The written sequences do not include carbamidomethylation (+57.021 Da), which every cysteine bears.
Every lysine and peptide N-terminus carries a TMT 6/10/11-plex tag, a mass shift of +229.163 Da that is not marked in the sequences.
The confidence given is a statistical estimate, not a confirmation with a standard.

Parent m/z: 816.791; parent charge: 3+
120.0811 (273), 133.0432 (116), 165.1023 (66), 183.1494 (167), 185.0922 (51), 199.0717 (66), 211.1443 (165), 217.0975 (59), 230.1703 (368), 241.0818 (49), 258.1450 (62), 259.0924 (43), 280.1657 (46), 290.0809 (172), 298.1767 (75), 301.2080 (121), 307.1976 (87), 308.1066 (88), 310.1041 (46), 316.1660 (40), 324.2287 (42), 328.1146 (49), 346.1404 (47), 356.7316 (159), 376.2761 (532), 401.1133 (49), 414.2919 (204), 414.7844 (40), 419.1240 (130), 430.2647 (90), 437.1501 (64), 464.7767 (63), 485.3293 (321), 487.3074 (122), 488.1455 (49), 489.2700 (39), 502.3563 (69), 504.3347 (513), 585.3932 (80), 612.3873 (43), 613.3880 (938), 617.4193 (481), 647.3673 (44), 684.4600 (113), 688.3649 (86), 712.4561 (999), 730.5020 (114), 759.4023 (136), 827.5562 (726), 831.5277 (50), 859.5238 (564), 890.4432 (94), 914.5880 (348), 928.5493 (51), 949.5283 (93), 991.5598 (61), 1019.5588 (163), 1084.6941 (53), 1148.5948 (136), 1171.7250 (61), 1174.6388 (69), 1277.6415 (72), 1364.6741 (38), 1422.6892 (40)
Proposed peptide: ALAQVFCEESGLSPLLQK
Assignment confidence: 0.99
Not ruled out: -
Mods: only the fixed ones | Chemical formula: C104[13C]8H184N24[15N]2O32S | Bond coverage: 16 of 17 | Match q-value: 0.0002 | Organism: Homo sapiens
Explained peaks:
120.0811 273 F immonium
133.0432 116 C(cam) immonium
165.1023 66 ?
183.1494 167 internal PL-CO
185.0922 51 internal SP
199.0717 66 ?
211.1443 165 internal PL
217.0975 59 ?
230.1703 368 whole tag
241.0818 49 internal EE-H2O
258.1450 62 internal SGL
259.0924 43 internal EE
280.1657 46 internal LSP-H2O
290.0809 172 internal CE
298.1767 75 internal LSP
301.2080 121 b1+
307.1976 87 ?
308.1066 88 internal FC
310.1041 46 ?
316.1660 40 ?
324.2287 42 internal PLL
328.1146 49 ?
346.1404 47 ?
356.7316 159 ?
376.2761 532 y1+
401.1133 49 internal CEE-H2O
414.2919 204 b2+
414.7844 40 ?
419.1240 130 internal CEE
430.2647 90 ?
437.1501 64 internal FCE
464.7767 63 ?
485.3293 321 b3+
487.3074 122 y2-NH3+
488.1455 49 ?
489.2700 39 ?
502.3563 69 ?
504.3347 513 y2+
585.3932 80 a4+
612.3873 43 ?
613.3880 938 b4+
617.4193 481 y3+
647.3673 44 ?
684.4600 113 a5+
688.3649 86 ?
712.4561 999 b5+
730.5020 114 y4+
759.4023 136 ?
827.5562 726 y5+
831.5277 50 a6+
859.5238 564 b6+
890.4432 94 ?
914.5880 348 y6+
928.5493 51 ?
949.5283 93 ?
991.5598 61 a7+
1019.5588 163 b7+
1084.6941 53 y8+
1148.5948 136 b8+
1171.7250 61 y9+
1174.6388 69 ?
1277.6415 72 b9+
1364.6741 38 b10+
1422.6892 40 ?
Probably co-isolated: MQAQAMLEGSPQLNMVGLFR (3+, m/z 817.42): b2+ 489.2700, b4+ 688.3649, b5+ 759.4023, b6+ 890.4432, y8+ 949.5283, y10+ 1174.6388

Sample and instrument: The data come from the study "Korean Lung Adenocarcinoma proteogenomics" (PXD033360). Biological source: Homo sapiens. Experimental condition: material: lung tissue; clinical group: never-smoker lung adenocarcinoma without EGFR or ALK alteration; extract: tryptic peptides, high-pH reversed-phase fraction, global proteome; fraction: 16. Protein cleavage by trypsin. Measured on Q Exactive (HCD).